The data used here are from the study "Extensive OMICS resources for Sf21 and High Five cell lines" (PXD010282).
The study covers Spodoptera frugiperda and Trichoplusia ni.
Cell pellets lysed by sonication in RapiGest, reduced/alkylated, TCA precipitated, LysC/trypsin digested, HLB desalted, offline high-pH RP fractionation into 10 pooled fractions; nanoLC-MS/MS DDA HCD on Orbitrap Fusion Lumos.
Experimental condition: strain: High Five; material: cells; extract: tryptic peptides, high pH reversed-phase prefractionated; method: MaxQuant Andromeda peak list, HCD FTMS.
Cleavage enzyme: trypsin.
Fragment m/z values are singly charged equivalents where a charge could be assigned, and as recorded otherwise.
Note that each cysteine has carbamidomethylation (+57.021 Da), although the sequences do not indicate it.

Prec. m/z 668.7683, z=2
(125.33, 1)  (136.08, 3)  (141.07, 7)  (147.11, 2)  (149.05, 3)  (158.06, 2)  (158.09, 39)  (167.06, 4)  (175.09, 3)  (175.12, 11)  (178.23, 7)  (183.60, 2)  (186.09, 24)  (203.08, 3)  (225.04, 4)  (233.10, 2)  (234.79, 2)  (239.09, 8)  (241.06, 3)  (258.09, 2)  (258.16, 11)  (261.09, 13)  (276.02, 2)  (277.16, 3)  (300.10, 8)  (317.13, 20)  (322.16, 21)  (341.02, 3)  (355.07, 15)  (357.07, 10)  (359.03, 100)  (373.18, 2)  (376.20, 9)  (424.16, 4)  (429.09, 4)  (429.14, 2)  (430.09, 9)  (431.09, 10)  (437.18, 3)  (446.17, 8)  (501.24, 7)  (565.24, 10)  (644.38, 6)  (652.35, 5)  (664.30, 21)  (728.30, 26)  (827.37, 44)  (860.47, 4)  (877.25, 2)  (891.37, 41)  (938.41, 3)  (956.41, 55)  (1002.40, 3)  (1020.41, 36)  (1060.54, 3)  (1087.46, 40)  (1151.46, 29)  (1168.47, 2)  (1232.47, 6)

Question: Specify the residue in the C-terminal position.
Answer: R, that is, arginine.

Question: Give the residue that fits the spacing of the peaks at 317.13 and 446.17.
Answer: Taking the difference yields 129.04, in agreement with glutamate (E), residue mass 129.04.

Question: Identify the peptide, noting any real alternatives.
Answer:
1. NAMEYYQDM(+15.99)R 99%

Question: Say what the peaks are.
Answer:
y7-CH4SO 956.41
y6-CH4SO 827.37
y6 891.37
y8-CH4SO 1087.46
a2 158.09
y7 1020.41
y8 1151.46
y5 728.30
b2 186.09
y5-CH4SO 664.30
y2 322.16
b3 317.13
y1 175.12
y2-CH4SO 258.16
y4 565.24
b3-NH3 300.10
b4 446.17
y4-CH4SO 501.24
int MEY 424.16
imm. Y 136.08
y3 437.18
y7-H2O 1002.40
y3-CH4SO 373.18
b4-NH3 429.14

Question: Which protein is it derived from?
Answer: Chromodomain-helicase-DNA-binding protein Mi-2 homolog isoform X1 (LOC113504594, A0A7E5WPT3, Trichoplusia ni), residues 653 to 662.

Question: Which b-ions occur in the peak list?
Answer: b2, b3 and b4.

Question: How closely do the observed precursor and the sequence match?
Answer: Theoretical m/z = 668.7685, thus error = -0.2 ppm.

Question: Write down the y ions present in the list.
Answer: y1, y2, y3, y4, y5, y6, y7 and y8.